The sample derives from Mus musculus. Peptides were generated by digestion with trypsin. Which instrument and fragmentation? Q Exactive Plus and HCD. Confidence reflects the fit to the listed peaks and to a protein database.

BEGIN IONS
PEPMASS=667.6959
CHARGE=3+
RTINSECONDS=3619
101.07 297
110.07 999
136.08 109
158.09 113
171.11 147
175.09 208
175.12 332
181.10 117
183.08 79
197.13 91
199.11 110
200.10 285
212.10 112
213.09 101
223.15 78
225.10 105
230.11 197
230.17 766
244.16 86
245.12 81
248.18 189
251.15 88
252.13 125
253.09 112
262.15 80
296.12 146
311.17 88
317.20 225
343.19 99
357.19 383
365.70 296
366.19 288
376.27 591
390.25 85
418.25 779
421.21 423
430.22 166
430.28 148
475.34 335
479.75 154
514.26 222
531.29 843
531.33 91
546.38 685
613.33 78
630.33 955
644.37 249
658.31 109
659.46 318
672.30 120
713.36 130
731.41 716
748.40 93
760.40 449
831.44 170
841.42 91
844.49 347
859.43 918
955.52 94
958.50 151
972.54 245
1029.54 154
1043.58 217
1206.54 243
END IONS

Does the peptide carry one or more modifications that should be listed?
Yes; a TMT 6/10/11-plex tag on the N-terminus.

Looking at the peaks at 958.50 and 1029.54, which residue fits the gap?
The spacing comes out at 71.04. That corresponds to alanine (A), residue mass 71.04.

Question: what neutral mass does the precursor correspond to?
M = (m/z − 1.00728) × 3 = 2000.066 Da.

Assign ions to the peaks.
175.12 y1 +R, 262.15 y2 +S, 531.29 y5 +PTA, 644.37 y6 +L, 731.41 y7 +S, 844.49 y8 +L, 972.54 y9 +Q, 1043.58 y10 +A, 317.20 b1 +(+229.16)-S, 418.25 b2 +T, 630.33 b4 +PD, 859.43 b6 +TQ, 958.50 b7 +V, 1029.54 b8 +A, 158.09 y1-NH3, 245.12 y2-NH3, 514.26 y5-NH3, 955.52 y9-NH3, 713.36 b5-H2O, 841.42 b6-H2O, 390.25 a2, 831.44 a6, 171.11 internal VA, 181.10 internal TP-H2O, 199.11 internal TP, 200.10 internal AQ, 212.10 internal TQ-H2O, 213.09 internal PD, 230.11 internal TQ, 101.07 imm Q, 230.17 whole tag

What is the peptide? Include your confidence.
  (+229.16)-STPDTQVAQLSLPTASR [almost certain]

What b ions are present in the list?
b1, b2, b4, b6, b7 and b8.

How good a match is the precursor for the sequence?
The calculated m/z is 667.6987, so the error is -4.1 ppm.

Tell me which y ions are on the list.
y1, y2, y5, y6, y7, y8, y9 and y10.